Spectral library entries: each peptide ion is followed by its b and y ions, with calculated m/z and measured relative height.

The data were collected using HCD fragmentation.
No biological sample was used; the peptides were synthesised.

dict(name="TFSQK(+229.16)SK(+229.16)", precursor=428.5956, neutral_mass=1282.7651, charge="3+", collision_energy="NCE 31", msms={249.12: (9, "b2"), 376.28: (6, "y1"), 410.79: (19, "y3(2+)"), 463.31: (15, "y2"), 474.82: (12, "y4(2+)"), 518.33: (100, "y5(2+)"), 591.87: (5, "y6(2+)")})

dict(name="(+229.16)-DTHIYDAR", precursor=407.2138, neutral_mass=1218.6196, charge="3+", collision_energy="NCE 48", msms={175.12: (42, "y1"), 246.16: (100, "y2"), 292.16: (1, "b3(2+)"), 345.20: (95, "b1"), 361.18: (6, "y3"), 446.24: (34, "b2"), 524.25: (6, "y4"), 583.30: (5, "b3"), 637.33: (3, "y5")})

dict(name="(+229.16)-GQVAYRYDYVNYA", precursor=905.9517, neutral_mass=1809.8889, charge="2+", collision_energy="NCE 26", msms={253.12: (10, "y2"), 287.19: (6, "b1"), 367.16: (8, "y3"), 415.25: (11, "b2"), 452.76: (6, "b6(2+)"), 514.32: (12, "b3"), 585.36: (10, "b4"), 591.81: (100, "b8(2+)"), 629.29: (3, "y5"), 673.34: (20, "b9(2+)"), 722.87: (32, "b10(2+)"), 748.42: (4, "b5"), 779.90: (88, "b11(2+)"), 861.43: (76, "b12(2+)"), 1182.61: (7, "b8"), 1226.55: (3, "y9"), 1297.58: (7, "y10"), 1345.67: (5, "b9"), 1396.65: (6, "y11"), 1444.74: (8, "b10"), 1558.79: (4, "b11")})

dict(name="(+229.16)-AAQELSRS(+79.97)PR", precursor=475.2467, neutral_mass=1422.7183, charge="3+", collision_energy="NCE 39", msms={175.12: (46, "y1"), 272.17: (100, "y2"), 301.21: (10, "b1"), 372.24: (25, "b2"), 493.29: (20, "b7(2+)"), 500.30: (32, "b3"), 629.35: (42, "b4"), 742.43: (9, "b5"), 829.46: (6, "b6")})

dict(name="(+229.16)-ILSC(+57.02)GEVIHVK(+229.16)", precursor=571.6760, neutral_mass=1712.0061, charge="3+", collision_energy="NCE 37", msms={306.71: (67, "y3(2+)"), 343.25: (15, "b1"), 363.25: (9, "y4(2+)"), 376.28: (88, "y1"), 412.78: (2, "y5(2+)"), 456.34: (15, "b2"), 475.34: (100, "y2"), 543.37: (13, "b3"), 585.83: (1, "y8(2+)"), 612.40: (82, "y3"), 619.84: (9, "b9(2+)"), 629.34: (3, "y9(2+)"), 669.38: (2, "b10(2+)"), 685.89: (4, "y10(2+)"), 703.40: (15, "b4"), 725.49: (22, "y4"), 760.42: (25, "b5"), 824.56: (4, "y5"), 889.47: (90, "b6"), 988.53: (53, "b7"), 1010.62: (2, "y7"), 1101.62: (22, "b8")})

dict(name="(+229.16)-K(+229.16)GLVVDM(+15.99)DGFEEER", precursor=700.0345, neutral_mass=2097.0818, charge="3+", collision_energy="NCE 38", msms={175.12: (51, "y1"), 294.22: (8, "b1(2+)"), 304.16: (55, "y2"), 322.73: (24, "b2(2+)"), 355.16: (1, "y5(2+)"), 379.27: (100, "b3(2+)"), 428.80: (81, "b4(2+)"), 433.20: (16, "y3"), 478.34: (32, "b5(2+)"), 535.85: (92, "b6(2+)"), 562.25: (5, "y4"), 587.43: (4, "b1"), 609.37: (2, "b7(2+)"), 644.45: (4, "b2"), 666.88: (6, "b8(2+)"), 695.39: (8, "b9(2+)"), 709.32: (3, "y5"), 757.53: (7, "b3"), 766.34: (56, "y6"), 768.93: (1, "b10(2+)"), 833.45: (1, "b11(2+)"), 856.60: (6, "b4"), 881.36: (10, "y7"), 955.67: (2, "b5"), 962.49: (1, "b13(2+)"), 1028.40: (2, "y8"), 1070.70: (2, "b6"), 1143.43: (2, "y9")})

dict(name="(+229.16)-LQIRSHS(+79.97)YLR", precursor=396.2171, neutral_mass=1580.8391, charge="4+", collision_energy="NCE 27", msms={175.12: (28, "y1"), 226.14: (3, "y3(2+)"), 288.20: (77, "y2"), 322.20: (42, "b6(3+)"), 343.25: (23, "b1"), 370.75: (18, "b4(2+)"), 377.87: (18, "b7(3+)"), 414.27: (25, "b5(2+)"), 421.68: (4, "y6(2+)"), 451.27: (50, "y3"), 471.31: (16, "b2"), 482.80: (100, "b6(2+)"), 499.73: (3, "y7(2+)"), 556.27: (4, "y8(2+)"), 618.26: (5, "y4")})

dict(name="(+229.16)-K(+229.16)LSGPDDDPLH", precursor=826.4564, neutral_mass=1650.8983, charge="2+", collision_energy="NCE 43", msms={156.08: (100, "y1"), 269.16: (9, "y2"), 366.21: (8, "y3"), 481.24: (1, "y4"), 528.83: (9, "b6(2+)"), 586.34: (10, "b7(2+)"), 587.43: (24, "b1"), 643.85: (22, "b8(2+)"), 692.38: (2, "b9(2+)"), 700.51: (7, "b2"), 787.54: (4, "b3"), 844.57: (3, "b4"), 1056.65: (3, "b6"), 1171.67: (5, "b7"), 1286.70: (6, "b8")})